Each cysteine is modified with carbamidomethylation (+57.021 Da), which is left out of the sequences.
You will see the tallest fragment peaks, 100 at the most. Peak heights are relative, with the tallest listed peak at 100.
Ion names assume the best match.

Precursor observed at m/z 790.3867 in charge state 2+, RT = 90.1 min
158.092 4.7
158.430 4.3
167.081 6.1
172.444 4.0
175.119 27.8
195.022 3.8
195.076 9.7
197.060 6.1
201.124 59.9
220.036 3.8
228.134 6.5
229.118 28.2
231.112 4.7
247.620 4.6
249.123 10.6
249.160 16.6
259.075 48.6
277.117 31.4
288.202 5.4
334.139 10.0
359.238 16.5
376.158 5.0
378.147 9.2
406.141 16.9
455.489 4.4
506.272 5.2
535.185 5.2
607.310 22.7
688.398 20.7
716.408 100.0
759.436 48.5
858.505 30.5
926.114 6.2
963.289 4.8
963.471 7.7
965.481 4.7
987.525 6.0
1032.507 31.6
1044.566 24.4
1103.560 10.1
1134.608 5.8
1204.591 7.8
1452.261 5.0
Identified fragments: 175.12 -> y1, 506.27 -> y3, 716.41 -> y5, 1032.51 -> y8, 1204.59 -> y10, 229.12 -> b2, 158.09 -> y1-17, 376.16 -> y2-17, 201.12 -> a2, 231.11 -> FT-18 internal, 249.12 -> FT internal
Candidates, best first:
1. DLFTASNDPLLW[Dioxidation]R [fairly confident, 90%]
Modified residues: dioxidation on W12 | Monoisotopic mass: 1578.7678 Da | Precursor error: -5.7 ppm | Explained intensity: 41% | Cleavages seen: 6 of 12 | Order not shown by the fragments: D1-L2, T4-A5, S6-D8, P9-L10, L11-W12
Another precursor seems to contribute: QMFEGEVASLEALR, 2+, precursor 790.39. Ions: 288.20 -> y2, 359.24 -> y3, 688.40 -> y6, 759.44 -> y7, 858.51 -> y8, 1044.57 -> y10

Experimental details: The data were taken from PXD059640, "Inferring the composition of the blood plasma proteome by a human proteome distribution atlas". In terms of species, the sample is from Homo sapiens. Proteolysis was carried out with trypsin. The mass spectrometer used was Q Exactive, with HCD as the fragmentation method.